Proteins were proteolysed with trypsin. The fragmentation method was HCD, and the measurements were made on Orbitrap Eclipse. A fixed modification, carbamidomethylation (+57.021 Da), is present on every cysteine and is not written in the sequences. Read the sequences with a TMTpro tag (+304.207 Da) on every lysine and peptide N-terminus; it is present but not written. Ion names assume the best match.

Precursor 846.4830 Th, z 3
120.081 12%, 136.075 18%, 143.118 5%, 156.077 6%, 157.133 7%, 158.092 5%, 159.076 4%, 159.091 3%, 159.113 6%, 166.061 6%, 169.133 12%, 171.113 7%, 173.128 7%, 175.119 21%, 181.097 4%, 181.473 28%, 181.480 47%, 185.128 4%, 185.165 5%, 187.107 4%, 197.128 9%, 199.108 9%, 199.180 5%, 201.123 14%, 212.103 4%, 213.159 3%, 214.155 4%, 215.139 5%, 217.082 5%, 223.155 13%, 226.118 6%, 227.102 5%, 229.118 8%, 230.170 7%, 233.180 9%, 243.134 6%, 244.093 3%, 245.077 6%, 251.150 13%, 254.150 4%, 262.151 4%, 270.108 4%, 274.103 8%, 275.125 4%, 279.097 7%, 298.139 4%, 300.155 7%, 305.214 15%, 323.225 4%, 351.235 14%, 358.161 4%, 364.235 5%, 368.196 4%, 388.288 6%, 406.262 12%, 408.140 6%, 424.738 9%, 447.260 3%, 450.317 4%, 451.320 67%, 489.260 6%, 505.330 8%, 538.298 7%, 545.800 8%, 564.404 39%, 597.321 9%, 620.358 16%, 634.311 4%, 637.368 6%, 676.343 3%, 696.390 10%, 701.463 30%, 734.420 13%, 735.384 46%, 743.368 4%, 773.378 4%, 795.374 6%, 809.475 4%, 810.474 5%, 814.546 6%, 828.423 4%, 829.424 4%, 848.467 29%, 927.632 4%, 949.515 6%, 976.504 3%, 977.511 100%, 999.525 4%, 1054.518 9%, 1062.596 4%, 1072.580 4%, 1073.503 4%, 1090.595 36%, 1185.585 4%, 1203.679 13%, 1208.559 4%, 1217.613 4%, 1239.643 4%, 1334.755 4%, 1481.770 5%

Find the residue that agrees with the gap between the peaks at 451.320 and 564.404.
The interval measures 113.084 and matches leucine or isoleucine (L/I), residue mass 113.084.

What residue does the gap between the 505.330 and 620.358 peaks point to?
They sit 115.028 apart, and that matches aspartate (D) (residue mass 115.027).

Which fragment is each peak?
451.32 [y1], 564.40 [y2], 701.46 [y3], 351.24 [y3^2+], 814.55 [y4], 927.63 [y5], 1334.76 [y8], 406.26 [b1], 505.33 [b2], 620.36 [b3], 735.38 [b4], 848.47 [b5], 977.51 [b6], 1090.60 [b7], 1203.68 [b8], 1481.77 [b10], 1072.58 [b7-H2O], 949.52 [a6], 1062.60 [a7], 201.12 [DL-CO internal], 215.14 [LE-CO internal], 217.08 [DE-CO internal], 223.16 [LH-CO internal], 229.12 [DL internal], 243.13 [LE internal], 245.08 [DE internal], 251.15 [LH internal], 279.10 [YD internal], 358.16 [DLE internal], 364.24 [LLH internal], 408.14 [YDE internal], 136.08 [imm Y], 305.21 [tag ion]

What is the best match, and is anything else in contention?
TVDDLEIIYDELLHIK [near certain]

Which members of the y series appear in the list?
y1, y2, y3, y4, y5 and y8.

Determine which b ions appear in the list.
b1, b2, b3, b4, b5, b6, b7, b8 and b10.